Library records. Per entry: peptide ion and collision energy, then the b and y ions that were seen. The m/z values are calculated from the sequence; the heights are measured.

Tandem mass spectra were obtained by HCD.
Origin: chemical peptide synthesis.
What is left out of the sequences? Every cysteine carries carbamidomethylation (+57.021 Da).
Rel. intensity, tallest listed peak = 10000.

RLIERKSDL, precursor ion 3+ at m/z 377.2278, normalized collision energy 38
#1 132.102 5298 "y1"
#2 247.129 800 "y2"
#3 270.192 10000 "b2"
#4 334.714 6602 "b5^2"
#5 374.203 200 "y6^2"
#6 383.277 3999 "b3"
#7 398.761 5400 "b6^2"
#8 430.745 300 "y7^2"
#9 442.277 2100 "b7^2"
#10 462.256 400 "y4"
#11 499.791 5000 "b8^2"
#12 512.319 5801 "b4"
#13 618.357 200 "y5"
#14 668.420 1700 "b5"
#15 747.400 1300 "y6"
#16 860.484 1000 "y7"

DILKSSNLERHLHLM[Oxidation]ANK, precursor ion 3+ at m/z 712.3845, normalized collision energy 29
#1 147.113 5435 "y1"
#2 229.118 8477 "b2"
#3 261.156 1305 "y2"
#4 332.193 1522 "y3"
#5 342.202 1522 "b3"
#6 479.228 1087 "y4"
#7 557.329 652 "b5"
#8 568.311 652 "y9^2"
#9 578.820 652 "b10^2"
#10 592.312 1740 "y5"
#11 647.349 1305 "b11^2"
#12 703.891 2827 "b12^2"
#13 729.371 1957 "y6"
#14 758.404 2391 "b7"
#15 772.421 2610 "b13^2"
#16 789.912 2174 "y13^2"
#17 828.963 1957 "b14^2"
#18 833.428 10000 "y14^2"
#19 897.476 7393 "y15^2"
#20 902.480 1740 "b15^2"
#21 937.999 870 "b16^2"
#22 954.018 4348 "y16^2"
#23 995.020 870 "b17^2"

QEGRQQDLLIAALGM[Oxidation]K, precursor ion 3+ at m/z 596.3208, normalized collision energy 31
#1 147.113 1700 "y1"
#2 258.108 600 "b2"
#3 294.148 1100 "y2"
#4 300.148 200 "b5^2"
#5 351.170 3101 "y3"
#6 364.178 200 "b6^2"
#7 421.691 4199 "b7^2"
#8 464.254 3501 "y4"
#9 478.233 4600 "b8^2"
#10 534.775 2600 "b9^2"
#11 535.291 5098 "y5"
#12 591.317 300 "b10^2"
#13 599.290 700 "b5"
#14 606.328 10000 "y6"
#15 719.412 7700 "y7"
#16 765.427 1500 "y14^2"
#17 829.948 600 "y15^2"
#18 832.496 2800 "y8"
#19 842.375 2900 "b7"
#20 945.580 600 "y9"
#21 955.459 2800 "b8"
#22 1068.543 2900 "b9"

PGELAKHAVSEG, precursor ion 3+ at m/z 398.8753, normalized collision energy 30
#1 155.081 4250 "b2"
#2 205.082 625 "y2"
#3 284.124 7500 "b3"
#4 292.114 1000 "y3"
#5 367.203 2375 "b7^2"
#6 397.208 3999 "b4"
#7 402.722 10000 "b8^2"
#8 452.256 5376 "b9^2"
#9 456.251 250 "y9^2"
#10 468.245 2125 "b5"
#11 495.772 4126 "b10^2"
#12 549.283 625 "y11^2"
#13 560.293 750 "b11^2"
#14 596.340 1000 "b6"
#15 804.436 1125 "b8"